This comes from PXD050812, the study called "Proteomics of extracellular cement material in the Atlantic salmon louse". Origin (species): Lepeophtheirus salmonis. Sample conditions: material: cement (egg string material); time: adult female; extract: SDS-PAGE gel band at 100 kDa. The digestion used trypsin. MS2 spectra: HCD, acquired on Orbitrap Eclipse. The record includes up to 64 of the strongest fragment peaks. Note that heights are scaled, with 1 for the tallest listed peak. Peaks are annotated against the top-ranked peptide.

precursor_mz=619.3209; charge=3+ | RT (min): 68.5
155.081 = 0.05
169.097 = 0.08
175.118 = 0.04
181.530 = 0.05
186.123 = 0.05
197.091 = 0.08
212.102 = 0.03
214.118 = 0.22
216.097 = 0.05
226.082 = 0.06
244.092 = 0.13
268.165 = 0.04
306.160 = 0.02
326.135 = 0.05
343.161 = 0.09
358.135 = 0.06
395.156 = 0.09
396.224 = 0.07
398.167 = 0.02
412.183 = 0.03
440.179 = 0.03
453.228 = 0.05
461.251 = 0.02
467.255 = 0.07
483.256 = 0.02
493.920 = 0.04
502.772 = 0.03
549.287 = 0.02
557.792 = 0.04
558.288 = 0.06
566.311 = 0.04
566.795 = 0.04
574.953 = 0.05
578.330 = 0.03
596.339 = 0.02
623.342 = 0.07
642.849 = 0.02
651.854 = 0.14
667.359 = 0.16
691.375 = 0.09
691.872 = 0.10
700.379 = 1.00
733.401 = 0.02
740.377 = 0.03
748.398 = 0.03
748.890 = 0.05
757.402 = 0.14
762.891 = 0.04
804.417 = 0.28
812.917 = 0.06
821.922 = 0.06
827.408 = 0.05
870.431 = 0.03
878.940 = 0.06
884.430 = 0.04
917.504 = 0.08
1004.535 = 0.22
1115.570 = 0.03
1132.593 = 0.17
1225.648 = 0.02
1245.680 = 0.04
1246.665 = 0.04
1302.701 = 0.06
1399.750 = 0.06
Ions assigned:
175.118 → y1
306.160 → y2
453.228 → y3
566.311 → y4
667.359 → y5
804.417 → y6
917.504 → y7
1004.535 → y8
502.772 → y8²⁺
1132.593 → y9
566.795 → y9²⁺
1245.680 → y10
623.342 → y10²⁺
1302.701 → y11
651.854 → y11²⁺
1399.750 → y12
700.379 → y12²⁺
757.402 → y13²⁺
821.922 → y14²⁺
878.940 → y15²⁺
214.118 → b2
343.161 → b3
549.287 → y4-NH3
1115.570 → y9-NH3
557.792 → y9-H2O²⁺
558.288 → y9-NH3²⁺
642.849 → y11-H2O²⁺
691.375 → y12-H2O²⁺
691.872 → y12-NH3²⁺
748.398 → y13-H2O²⁺
748.890 → y13-NH3²⁺
812.917 → y14-H2O²⁺
870.431 → y15-NH3²⁺
197.091 → b2-NH3
326.135 → b3-NH3
440.179 → b4-NH3
186.123 → a2
155.081 → PG internal
212.102 → NP internal
216.097 → QS internal
226.082 → NE-H2O internal
244.092 → NE internal
268.165 → PGL internal
358.135 → NEN internal
396.224 → PGLQ internal
398.167 → ENPG internal
483.256 → PGLQS internal
596.339 → PGLQSL internal
Peptide: VNENPGLQSLHTLFMR - 99%
Mods: none | Precursor mass error: -0.1 ppm | Explained intensity: 86% | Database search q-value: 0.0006 | Residues the ladder does not order: none